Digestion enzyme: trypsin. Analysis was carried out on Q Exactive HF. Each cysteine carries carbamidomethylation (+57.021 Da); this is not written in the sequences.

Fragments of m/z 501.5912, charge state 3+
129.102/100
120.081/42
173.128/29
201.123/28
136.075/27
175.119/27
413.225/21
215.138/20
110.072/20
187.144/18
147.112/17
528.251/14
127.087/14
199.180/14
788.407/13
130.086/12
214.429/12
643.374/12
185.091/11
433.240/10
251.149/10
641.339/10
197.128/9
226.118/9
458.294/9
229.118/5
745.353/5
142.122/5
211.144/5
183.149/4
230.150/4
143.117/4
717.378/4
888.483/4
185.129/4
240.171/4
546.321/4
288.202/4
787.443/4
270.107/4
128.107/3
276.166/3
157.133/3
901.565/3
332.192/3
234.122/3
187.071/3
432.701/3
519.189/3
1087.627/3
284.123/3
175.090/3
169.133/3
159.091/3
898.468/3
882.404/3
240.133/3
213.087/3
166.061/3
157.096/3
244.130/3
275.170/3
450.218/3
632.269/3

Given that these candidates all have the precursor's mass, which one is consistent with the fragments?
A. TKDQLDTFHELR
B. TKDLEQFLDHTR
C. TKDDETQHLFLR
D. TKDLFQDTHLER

B - TKDLEQFLDHTR. Matches among the b and y ions: 3 for A, 7 for B, 3 for C and 2 for D.

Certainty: almost certain
Matched peaks:
  120.08 immonium F
  175.12 y1
  413.23 y3
  110.07 immonium H
  528.25 y4
  788.41 y6
  641.34 y5
  230.15 b2
  276.17 y2
  450.22 y7-NH3 2+
Probably mixed in: ILDKCDLPLTGQK, 3+, precursor 500.94. Ions: y1 147.11, y2 275.17, y3 332.19, y4 433.24, y5 546.32, y6 643.37, b6 745.35